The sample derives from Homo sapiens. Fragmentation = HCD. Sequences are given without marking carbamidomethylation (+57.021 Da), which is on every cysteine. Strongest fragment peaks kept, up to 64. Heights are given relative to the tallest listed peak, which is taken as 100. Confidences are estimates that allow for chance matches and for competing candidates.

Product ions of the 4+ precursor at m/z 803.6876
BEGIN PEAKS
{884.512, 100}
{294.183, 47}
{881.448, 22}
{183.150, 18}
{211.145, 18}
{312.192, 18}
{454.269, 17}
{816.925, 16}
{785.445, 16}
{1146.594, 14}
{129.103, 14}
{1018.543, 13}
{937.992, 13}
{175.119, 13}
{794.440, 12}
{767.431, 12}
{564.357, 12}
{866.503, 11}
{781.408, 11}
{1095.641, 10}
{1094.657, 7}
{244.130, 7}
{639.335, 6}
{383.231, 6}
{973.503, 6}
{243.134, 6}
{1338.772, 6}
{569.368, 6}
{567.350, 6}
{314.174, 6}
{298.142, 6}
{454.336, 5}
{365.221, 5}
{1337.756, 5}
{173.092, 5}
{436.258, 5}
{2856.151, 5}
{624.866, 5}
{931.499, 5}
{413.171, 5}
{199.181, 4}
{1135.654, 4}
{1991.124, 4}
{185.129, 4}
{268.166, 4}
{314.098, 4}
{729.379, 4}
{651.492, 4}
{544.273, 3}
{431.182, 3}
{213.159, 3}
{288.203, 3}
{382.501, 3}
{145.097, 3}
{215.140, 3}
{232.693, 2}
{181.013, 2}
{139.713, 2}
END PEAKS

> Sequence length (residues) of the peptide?
It contains 29 residues.

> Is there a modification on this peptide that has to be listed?
No modifications to list.

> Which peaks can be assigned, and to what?
y1 +R at 175.119 | y2 +I at 288.203 | y4 +YI at 564.357 | y6 +TE at 794.440 | y7 +H at 931.499 | y8 +S at 1018.543 | y9 +Q at 1146.594 | y13^2 at 781.408 | y14^2 +A at 816.925 | y15^2 +E at 881.448 | y16^2 +I at 937.992 | y17^2 +A at 973.503 | b4 at 454.336 | b5 +D at 569.368 | b7 +DT at 785.445 | b8 +V at 884.512 | b10 +PL at 1094.657 | b13 +TAA at 1337.756 | y12-NH3^2 at 729.379 | b2-NH3 at 211.145 | b7-H2O at 767.431 | b8-H2O at 866.503 | b12-H2O^2 at 624.866 | int(TA-CO) at 145.097 | int(TA) at 173.092 | int(AI) at 185.129 | int(VL) at 213.159 | int(LT) at 215.140 | int(IE) at 243.134 | int(TAA) at 244.130 | int(PLT-H2O) at 294.183 | int(PLT) at 312.192 | int(AIE) at 314.174 | int(PLTA) at 383.231 | int(DDTV) at 431.182 | int(PLTAA) at 454.269 | int(PLTAAI) at 567.350

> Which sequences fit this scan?
  KVLLDDTVPLTAAIEASQSLQSHTEYIIR - very strong, 99%

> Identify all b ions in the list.
b4, b5, b7, b8, b10 and b13.